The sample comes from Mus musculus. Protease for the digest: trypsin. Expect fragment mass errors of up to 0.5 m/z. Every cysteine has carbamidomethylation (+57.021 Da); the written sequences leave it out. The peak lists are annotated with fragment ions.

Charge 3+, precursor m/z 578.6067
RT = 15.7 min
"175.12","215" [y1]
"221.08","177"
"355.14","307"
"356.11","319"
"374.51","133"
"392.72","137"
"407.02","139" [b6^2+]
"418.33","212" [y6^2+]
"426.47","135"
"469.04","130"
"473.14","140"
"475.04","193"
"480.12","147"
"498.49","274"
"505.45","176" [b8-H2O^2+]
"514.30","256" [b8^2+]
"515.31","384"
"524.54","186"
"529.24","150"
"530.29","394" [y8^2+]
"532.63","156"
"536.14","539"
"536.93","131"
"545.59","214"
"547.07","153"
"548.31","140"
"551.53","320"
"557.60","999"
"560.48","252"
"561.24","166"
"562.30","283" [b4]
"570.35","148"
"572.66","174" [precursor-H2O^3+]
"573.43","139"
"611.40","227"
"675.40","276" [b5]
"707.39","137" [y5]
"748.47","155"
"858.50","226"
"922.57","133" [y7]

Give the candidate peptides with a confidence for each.
RM[Oxidation]EELHSQEM[Oxidation]QKR
ID confidence: high, 99%
Alternatives: none found

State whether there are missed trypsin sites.
2 left uncut: after R1 and K12.